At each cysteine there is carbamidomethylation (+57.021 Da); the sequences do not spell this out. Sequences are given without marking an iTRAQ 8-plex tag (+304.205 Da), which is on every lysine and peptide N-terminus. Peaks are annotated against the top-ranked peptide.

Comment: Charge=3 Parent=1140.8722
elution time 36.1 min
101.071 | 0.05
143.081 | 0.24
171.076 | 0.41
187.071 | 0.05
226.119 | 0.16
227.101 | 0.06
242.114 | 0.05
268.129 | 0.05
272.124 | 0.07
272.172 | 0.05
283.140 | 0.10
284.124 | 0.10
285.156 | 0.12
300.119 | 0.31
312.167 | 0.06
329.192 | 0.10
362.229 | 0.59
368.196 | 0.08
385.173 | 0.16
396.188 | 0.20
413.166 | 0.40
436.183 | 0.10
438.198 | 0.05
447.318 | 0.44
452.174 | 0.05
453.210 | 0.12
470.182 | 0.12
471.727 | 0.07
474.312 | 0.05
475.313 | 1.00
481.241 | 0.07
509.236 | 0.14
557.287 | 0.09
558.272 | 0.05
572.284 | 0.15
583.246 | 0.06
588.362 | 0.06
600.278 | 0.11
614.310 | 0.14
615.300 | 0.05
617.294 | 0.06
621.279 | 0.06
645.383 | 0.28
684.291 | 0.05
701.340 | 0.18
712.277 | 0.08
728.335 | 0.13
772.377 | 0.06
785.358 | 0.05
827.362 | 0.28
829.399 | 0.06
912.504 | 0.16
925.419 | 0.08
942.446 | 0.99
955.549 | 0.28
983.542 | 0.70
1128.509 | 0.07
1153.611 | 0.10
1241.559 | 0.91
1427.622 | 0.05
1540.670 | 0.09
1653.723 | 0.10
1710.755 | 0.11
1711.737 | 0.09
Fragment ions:
m/z 272.172: y2
m/z 329.192: y3
m/z 557.287: y5
m/z 614.310: y6
m/z 701.340: y7
m/z 772.377: y8
m/z 829.399: y9
m/z 942.446: y10
m/z 471.727: y10^2
m/z 1128.509: y12
m/z 1241.559: y13
m/z 621.279: y13^2
m/z 1427.622: y15
m/z 1540.670: y16
m/z 1653.723: y17
m/z 827.362: y17^2
m/z 1710.755: y18
m/z 362.229: b1
m/z 475.313: b2
m/z 588.362: b3
m/z 645.383: b4
m/z 912.504: b7
m/z 983.542: b8
m/z 1153.611: b10
m/z 312.167: y3-NH3
m/z 925.419: y10-NH3
m/z 447.318: a2
m/z 955.549: a8
m/z 143.081: internal P(ox)G-CO
m/z 171.076: internal P(ox)G
m/z 187.071: internal GE
m/z 226.119: internal PQ
m/z 227.101: internal P(ox)P(ox)
m/z 242.114: internal P(ox)GA
m/z 268.129: internal P(ox)GP
m/z 283.140: internal GPQ
m/z 284.124: internal GP(ox)P(ox)
m/z 300.119: internal P(ox)GE
m/z 396.188: internal P(ox)GPQ
m/z 413.166: internal P(ox)P(ox)GE
m/z 438.198: internal P(ox)GPP(ox)G
m/z 453.210: internal P(ox)GPQG
m/z 509.236: internal P(ox)GPP(ox)GA
m/z 600.278: internal P(ox)GPQGF
m/z 101.071: Q immonium
Top hit: GLP(ox)GPP(ox)GAP(ox)GPQGFQGP(ox)P(ox)GEP(ox)GEP(ox)GASGPMGPR
ID confidence: 0.75
Measured neutral mass: 3419.595 Da

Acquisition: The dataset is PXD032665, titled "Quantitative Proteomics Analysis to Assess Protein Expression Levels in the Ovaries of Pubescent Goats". The sample material stems from Capra hircus. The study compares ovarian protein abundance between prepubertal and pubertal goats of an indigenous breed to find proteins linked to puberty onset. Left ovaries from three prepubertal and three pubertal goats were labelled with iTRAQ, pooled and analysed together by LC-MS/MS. Conditions of this sample: strain: Anhui white goat; material: ovary; itraq mix: prepubertal and pubertal ovaries. Proteolytic enzyme: trypsin. Acquired on Q Exactive HF.